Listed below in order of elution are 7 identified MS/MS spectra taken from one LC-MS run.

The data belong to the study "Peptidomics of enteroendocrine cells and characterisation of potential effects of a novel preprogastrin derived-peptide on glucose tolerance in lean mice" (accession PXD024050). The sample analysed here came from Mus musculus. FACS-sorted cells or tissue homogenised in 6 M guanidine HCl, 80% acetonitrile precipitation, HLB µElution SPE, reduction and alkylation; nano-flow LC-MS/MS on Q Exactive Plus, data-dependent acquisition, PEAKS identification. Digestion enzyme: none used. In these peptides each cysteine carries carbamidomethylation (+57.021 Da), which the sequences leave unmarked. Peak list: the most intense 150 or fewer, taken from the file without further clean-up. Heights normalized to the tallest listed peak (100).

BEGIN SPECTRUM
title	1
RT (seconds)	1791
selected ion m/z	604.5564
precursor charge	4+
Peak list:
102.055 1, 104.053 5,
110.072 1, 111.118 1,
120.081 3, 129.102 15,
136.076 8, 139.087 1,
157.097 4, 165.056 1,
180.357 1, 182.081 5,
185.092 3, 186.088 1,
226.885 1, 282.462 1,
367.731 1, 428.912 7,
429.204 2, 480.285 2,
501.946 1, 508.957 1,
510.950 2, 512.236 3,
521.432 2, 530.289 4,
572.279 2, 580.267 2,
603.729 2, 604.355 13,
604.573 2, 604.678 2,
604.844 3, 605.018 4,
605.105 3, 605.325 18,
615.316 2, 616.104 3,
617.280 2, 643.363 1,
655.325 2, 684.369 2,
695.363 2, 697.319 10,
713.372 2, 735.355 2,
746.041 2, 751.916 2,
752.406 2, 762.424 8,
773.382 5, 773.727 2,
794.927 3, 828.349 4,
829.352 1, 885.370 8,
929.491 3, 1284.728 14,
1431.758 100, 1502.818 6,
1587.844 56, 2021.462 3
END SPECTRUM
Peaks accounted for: 182.08 [y1]; 512.24 [y4]; 697.32 [y6]; 828.35 [y7]; 885.37 [y8]; 773.38 [y21³⁺]; 185.09 [b2]; 1284.73 [b12]; 428.91 [b12³⁺]; 1431.76 [b13]; 510.95 [b14³⁺]; 1587.84 [b15]; 157.10 [a2]; 186.09 [int QG]; 104.05 [Imm-M]; 110.07 [Imm-H]; 136.08 [Imm-Y]; 829.35 [y7+i]
Suggested sequence: PSIVGRPRHQGVM[+15.9949]VGMGQKDSY
Assignment confidence: fairly confident, 90%
Also possible: none
Explained intensity: 63%
Backbone bonds with an ion: 9 of 21

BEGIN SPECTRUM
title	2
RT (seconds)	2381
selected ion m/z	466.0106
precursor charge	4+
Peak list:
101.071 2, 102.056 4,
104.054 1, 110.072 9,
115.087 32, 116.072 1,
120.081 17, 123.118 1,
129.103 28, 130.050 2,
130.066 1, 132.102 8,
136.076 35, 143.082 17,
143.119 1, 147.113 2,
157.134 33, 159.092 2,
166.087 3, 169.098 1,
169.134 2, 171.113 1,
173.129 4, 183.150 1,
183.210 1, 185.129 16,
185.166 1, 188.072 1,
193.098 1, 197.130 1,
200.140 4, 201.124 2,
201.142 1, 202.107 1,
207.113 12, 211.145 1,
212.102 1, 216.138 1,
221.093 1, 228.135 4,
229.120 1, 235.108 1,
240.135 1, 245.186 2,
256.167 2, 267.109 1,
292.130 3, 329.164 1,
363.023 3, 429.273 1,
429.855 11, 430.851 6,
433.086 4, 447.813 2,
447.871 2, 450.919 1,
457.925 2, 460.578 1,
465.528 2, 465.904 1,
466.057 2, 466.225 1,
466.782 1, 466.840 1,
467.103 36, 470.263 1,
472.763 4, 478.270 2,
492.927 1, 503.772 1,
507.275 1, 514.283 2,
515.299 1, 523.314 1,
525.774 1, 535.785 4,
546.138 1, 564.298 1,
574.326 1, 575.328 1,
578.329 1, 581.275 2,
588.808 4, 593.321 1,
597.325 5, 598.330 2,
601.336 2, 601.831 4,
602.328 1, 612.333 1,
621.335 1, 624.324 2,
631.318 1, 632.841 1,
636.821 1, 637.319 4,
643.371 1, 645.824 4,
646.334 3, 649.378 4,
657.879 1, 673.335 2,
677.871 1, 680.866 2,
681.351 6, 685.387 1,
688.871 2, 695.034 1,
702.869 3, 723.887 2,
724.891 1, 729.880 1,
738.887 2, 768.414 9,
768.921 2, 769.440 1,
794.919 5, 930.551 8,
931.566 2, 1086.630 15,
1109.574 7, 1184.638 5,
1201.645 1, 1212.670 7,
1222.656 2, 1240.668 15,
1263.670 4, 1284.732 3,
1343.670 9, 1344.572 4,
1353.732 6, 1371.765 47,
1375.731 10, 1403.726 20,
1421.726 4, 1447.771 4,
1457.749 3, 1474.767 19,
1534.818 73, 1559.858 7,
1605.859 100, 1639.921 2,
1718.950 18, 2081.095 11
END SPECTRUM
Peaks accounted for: 132.10 [y1]; 245.19 [y2]; 1086.63 [y9]; 1201.65 [y10]; 601.34 [y10²⁺]; 657.88 [y11²⁺]; 1371.77 [y12]; 457.93 [y12³⁺]; 1534.82 [y13]; 1605.86 [y14]; 1718.95 [y15]; 597.33 [y16³⁺]; 143.08 [b2]; 256.17 [b3]; 1184.64 [y10-NH3]; 1353.73 [y12-H2O]; 677.87 [y12-NH3²⁺]; 794.92 [y14-NH3²⁺]; 115.09 [a2]; 143.12 [int GL-CO]; 157.13 [int AI-CO]; 171.11 [int GL]; 185.13 [int AI]; 193.10 [int YG-CO]; 200.14 [int NI-CO]; 201.12 [int LD-CO]; 207.11 [int AY-CO]; 221.09 [int YG]; 228.14 [int NI]; 229.12 [int LD]; 235.11 [int AY]; 292.13 [int AYG]; 102.06 [Imm-E]; 136.08 [Imm-Y]; 201.14 [int NI-CO+i]
Suggested sequence: AAIAYGLDKREGEKNIL
Assignment confidence: confident, 99%
Also possible: none
Explained intensity: 54%
Backbone bonds with an ion: 10 of 16
Species: Mus musculus

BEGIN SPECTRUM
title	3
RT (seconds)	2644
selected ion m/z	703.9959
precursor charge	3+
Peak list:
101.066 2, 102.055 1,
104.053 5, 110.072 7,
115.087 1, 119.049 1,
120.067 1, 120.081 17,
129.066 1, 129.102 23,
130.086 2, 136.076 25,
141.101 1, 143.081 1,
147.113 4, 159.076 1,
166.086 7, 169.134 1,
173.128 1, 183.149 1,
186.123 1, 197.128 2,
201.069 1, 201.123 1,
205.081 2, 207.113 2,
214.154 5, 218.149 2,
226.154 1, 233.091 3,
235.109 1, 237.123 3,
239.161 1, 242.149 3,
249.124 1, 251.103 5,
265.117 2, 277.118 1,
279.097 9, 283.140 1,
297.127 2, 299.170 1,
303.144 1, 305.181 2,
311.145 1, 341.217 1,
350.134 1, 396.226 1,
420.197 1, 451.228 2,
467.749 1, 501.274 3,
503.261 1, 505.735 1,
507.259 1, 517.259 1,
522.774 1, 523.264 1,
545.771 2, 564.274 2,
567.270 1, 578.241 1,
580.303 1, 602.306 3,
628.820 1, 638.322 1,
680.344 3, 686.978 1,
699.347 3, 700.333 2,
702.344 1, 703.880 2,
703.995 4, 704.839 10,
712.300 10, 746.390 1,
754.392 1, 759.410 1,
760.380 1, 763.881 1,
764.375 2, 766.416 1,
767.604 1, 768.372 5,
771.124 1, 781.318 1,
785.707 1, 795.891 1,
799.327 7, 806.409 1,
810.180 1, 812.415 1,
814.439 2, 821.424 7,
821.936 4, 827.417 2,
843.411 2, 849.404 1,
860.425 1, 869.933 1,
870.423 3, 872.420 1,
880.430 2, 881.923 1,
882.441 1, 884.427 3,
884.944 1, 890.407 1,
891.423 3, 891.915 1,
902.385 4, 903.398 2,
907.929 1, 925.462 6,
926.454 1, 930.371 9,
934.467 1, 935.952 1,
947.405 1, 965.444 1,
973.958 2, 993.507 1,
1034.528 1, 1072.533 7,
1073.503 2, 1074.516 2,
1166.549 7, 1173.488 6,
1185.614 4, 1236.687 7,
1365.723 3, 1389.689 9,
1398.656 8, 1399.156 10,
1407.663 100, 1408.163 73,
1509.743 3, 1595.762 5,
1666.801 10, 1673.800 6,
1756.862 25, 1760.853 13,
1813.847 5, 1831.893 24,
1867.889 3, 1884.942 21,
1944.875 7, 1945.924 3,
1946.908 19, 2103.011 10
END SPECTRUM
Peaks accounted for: 166.09 [y1]; 297.13 [y2]; 699.35 [y11²⁺]; 763.88 [y12²⁺]; 1673.80 [y13]; 1760.85 [y14]; 1831.89 [y15]; 1946.91 [y16]; 973.96 [y16²⁺]; 279.10 [b2]; 350.13 [b3]; 1813.85 [b15]; 1944.88 [b16]; 934.47 [y7-H2O]; 467.75 [y7-H2O²⁺]; 1509.74 [y12-NH3]; 872.42 [y14-NH3²⁺]; 907.93 [y15-NH3²⁺]; 965.44 [y16-NH3²⁺]; 251.10 [a2]; 704.00 [precursor³⁺]; 501.27 [int KESR]; 102.06 [Imm-E]; 104.05 [Imm-M]; 120.08 [Imm-F]; 136.08 [Imm-Y]
Suggested sequence: YDASFETKESRKEELMF
Assignment confidence: fairly confident, 90%
Also possible: none
Explained intensity: 24%
Backbone bonds with an ion: 8 of 16
Species: Mus musculus

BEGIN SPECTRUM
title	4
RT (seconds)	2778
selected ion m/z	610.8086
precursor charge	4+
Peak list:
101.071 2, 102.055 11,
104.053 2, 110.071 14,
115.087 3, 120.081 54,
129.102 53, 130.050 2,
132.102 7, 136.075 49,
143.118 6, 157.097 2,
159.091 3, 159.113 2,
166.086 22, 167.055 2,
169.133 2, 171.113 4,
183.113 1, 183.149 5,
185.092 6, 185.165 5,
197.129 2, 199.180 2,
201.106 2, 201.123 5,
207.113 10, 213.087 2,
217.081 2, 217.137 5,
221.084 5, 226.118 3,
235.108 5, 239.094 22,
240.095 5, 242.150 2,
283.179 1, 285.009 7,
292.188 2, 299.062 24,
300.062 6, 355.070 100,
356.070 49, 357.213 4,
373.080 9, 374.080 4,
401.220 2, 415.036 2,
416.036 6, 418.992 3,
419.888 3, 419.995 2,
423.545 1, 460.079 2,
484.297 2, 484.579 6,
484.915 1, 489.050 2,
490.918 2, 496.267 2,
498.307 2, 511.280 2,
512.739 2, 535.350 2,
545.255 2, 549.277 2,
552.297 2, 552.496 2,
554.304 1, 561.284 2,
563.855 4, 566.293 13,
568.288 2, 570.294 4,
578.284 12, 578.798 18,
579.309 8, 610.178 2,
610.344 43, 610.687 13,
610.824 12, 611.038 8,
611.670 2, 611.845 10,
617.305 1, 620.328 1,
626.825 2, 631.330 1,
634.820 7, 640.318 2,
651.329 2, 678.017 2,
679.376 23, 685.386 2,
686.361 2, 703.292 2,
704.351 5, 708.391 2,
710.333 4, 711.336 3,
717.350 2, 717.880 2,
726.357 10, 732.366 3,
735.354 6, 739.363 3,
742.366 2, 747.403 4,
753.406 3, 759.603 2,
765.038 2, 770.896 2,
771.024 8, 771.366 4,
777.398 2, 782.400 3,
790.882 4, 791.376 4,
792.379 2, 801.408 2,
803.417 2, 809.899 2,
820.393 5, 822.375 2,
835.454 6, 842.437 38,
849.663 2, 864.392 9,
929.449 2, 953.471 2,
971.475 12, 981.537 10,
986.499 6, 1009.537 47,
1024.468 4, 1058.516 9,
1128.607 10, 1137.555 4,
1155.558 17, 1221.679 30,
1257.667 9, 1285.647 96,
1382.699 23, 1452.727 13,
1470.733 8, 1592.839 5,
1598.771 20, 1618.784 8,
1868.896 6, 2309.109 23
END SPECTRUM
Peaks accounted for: 132.10 [y1]; 566.29 [y4]; 679.38 [y5]; 842.44 [y6]; 971.48 [y7]; 1058.52 [y8]; 1155.56 [y9]; 578.28 [y9²⁺]; 484.30 [b4]; 292.19 [b5²⁺]; 1009.54 [b9]; 578.80 [b10²⁺]; 1285.65 [b11]; 1382.70 [b12]; 1598.77 [b14]; 2309.11 [b19]; 953.47 [y7-H2O]; 1137.56 [y9-H2O]; 283.18 [b5-H2O²⁺]; 496.27 [b9-H2O²⁺]; 570.29 [b10-NH3²⁺]; 634.82 [b11-NH3²⁺]; 726.36 [b13-H2O²⁺]; 790.88 [b14-H2O²⁺]; 929.45 [b16-NH3²⁺]; 101.07 [a1]; 981.54 [a9]; 143.12 [int VA-CO]; 157.10 [int PS-CO]; 171.11 [int VA]; 185.09 [int PS]; 217.08 [int SE]; 102.06 [Imm-E]; 104.05 [Imm-M]; 110.07 [Imm-H]; 120.08 [Imm-F]; 136.08 [Imm-Y]; 791.38 [b14-H2O²⁺+i]
Suggested sequence: QRAKVAMSHFEPSEYIRYDL
Assignment confidence: confident, 99%
Also possible: none
Explained intensity: 44%
Backbone bonds with an ion: 11 of 19
Species: Mus musculus

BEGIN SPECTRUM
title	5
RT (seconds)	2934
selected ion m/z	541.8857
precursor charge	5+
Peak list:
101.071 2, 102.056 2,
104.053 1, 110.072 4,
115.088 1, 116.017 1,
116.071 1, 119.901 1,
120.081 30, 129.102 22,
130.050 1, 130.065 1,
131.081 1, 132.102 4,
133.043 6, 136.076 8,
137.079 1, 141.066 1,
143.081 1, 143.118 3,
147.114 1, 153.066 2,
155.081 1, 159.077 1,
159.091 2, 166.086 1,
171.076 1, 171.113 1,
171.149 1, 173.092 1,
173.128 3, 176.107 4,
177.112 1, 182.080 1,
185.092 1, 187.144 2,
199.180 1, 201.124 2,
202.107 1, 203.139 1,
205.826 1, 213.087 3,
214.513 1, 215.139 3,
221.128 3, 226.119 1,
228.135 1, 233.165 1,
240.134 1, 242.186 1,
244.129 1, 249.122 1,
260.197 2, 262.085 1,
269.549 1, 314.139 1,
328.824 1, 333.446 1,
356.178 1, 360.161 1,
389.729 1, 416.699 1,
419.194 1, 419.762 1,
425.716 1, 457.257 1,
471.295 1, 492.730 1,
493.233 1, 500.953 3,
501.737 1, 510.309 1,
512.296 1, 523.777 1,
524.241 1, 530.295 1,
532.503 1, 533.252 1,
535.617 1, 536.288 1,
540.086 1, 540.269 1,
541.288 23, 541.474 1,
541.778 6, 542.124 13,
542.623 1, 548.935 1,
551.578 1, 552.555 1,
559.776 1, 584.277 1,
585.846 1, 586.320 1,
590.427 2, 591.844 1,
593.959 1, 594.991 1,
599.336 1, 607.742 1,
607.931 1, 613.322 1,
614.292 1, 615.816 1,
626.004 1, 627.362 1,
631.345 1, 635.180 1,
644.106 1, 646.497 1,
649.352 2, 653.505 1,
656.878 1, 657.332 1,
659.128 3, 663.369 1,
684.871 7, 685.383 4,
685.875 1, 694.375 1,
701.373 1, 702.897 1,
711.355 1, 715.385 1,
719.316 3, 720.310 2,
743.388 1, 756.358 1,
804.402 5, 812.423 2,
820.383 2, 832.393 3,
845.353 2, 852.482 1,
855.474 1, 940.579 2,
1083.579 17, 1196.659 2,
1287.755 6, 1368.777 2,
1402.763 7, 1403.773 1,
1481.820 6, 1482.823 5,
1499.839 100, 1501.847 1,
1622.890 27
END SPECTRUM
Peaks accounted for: 132.10 [y1]; 203.14 [y2]; 1287.76 [y11]; 1402.76 [y12]; 1499.84 [y13]; 701.37 [y18³⁺]; 249.12 [b2]; 533.25 [b4]; 719.32 [b6]; 360.16 [b6²⁺]; 832.39 [b7]; 416.70 [b7²⁺]; 1481.82 [y13-H2O]; 221.13 [a2]; 804.40 [a7]; 155.08 [int TA-H2O]; 173.09 [int TA]; 185.09 [int PD-CO]; 187.14 [int TL-CO]; 213.09 [int PD]; 215.14 [int TL]; 242.19 [int IK]; 262.09 [int CT]; 101.07 [Imm-Q]; 102.06 [Imm-E]; 110.07 [Imm-H]; 120.08 [Imm-F]; 133.04 [Imm-C(cam)]; 1403.77 [y12+i]; 1482.82 [y13-H2O+i]
Suggested sequence: FTFHADICTLPDTEKQIKKQTAL
Assignment confidence: fairly confident, 90%
Also possible: none
Explained intensity: 46%
Backbone bonds with an ion: 10 of 22
Species: Bos taurus

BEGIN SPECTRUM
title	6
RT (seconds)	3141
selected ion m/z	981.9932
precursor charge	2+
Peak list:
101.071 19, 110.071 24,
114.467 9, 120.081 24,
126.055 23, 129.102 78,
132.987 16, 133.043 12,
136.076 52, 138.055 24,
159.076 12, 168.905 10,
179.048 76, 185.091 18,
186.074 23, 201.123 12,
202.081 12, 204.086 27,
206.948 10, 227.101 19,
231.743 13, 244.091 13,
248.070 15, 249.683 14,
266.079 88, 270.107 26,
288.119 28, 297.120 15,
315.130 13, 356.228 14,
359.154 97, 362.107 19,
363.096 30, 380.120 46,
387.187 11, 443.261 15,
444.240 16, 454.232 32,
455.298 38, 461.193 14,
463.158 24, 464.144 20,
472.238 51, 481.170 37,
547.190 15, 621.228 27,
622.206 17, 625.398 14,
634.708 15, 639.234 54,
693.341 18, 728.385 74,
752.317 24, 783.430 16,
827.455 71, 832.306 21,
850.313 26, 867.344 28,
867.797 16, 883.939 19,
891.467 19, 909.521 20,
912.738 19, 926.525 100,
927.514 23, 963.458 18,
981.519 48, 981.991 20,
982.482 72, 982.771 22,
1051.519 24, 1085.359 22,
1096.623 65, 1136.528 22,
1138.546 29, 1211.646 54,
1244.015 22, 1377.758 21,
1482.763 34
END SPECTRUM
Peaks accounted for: 179.05 [y1]; 266.08 [y2]; 380.12 [y3]; 481.17 [y4]; 639.23 [y6]; 752.32 [y7]; 867.34 [y8]; 1136.53 [y11]; 159.08 [b2]; 288.12 [b3]; 359.15 [b4]; 472.24 [b5]; 728.39 [b8]; 827.46 [b9]; 926.53 [b10]; 1096.62 [b12]; 1211.65 [b13]; 248.07 [y2-H2O]; 362.11 [y3-H2O]; 363.10 [y3-NH3]; 463.16 [y4-H2O]; 464.14 [y4-NH3]; 621.23 [y6-H2O]; 622.21 [y6-NH3]; 850.31 [y8-NH3]; 270.11 [b3-H2O]; 454.23 [b5-H2O]; 783.43 [b17-H2O²⁺]; 444.24 [a5]; 981.99 [precursor²⁺]; 202.08 [int NS]; 356.23 [int KGAV]; 387.19 [int DLGT]; 133.04 [Imm-C(cam)]
Suggested sequence: ASEAIKGAVVGIDLGTTNSC
Assignment confidence: confident, 99%
Also possible: none
Explained intensity: 55%
Backbone bonds with an ion: 14 of 19
Species: Mus musculus

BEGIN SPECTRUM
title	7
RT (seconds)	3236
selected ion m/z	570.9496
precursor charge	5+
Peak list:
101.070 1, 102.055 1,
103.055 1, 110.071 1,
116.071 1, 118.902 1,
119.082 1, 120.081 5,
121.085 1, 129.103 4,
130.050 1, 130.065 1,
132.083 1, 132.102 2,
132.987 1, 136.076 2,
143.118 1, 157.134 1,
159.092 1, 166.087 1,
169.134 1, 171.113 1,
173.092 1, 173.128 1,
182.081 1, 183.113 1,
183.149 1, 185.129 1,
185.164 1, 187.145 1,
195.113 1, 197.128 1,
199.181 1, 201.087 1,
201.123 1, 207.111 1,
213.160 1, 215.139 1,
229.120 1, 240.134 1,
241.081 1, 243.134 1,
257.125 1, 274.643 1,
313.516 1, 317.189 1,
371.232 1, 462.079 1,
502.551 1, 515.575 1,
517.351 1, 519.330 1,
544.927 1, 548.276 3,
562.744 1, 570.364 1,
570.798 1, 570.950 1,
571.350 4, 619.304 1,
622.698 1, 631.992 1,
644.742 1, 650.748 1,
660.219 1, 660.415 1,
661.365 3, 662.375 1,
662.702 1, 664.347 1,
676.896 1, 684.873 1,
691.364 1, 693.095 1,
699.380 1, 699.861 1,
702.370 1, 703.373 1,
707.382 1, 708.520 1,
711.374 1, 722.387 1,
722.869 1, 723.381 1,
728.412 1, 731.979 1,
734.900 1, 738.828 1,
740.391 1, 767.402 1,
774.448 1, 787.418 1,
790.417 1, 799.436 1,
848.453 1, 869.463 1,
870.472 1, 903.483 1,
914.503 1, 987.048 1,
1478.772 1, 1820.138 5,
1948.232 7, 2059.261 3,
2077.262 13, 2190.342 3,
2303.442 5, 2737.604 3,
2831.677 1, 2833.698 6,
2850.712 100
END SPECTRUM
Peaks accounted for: 132.10 [y1]; 1820.14 [y15]; 1948.23 [y16]; 2077.26 [y17]; 693.10 [y17³⁺]; 2190.34 [y18]; 2303.44 [y19]; 2737.60 [y22]; 548.28 [b4]; 274.64 [b4²⁺]; 661.37 [b5]; 774.45 [b6]; 903.48 [b7]; 215.14 [y2-H2O]; 2059.26 [y17-H2O]; 734.90 [b12-NH3²⁺]; 570.95 [precursor⁵⁺]; 2850.71 [precursor]; 102.06 [Imm-E]; 136.08 [Imm-Y]
Suggested sequence: IRYDLLEKNINIVRKRLNRPLTL
Assignment confidence: fairly confident, 90%
Also possible: none
Explained intensity: 79%
Backbone bonds with an ion: 7 of 22
Species: Mus musculus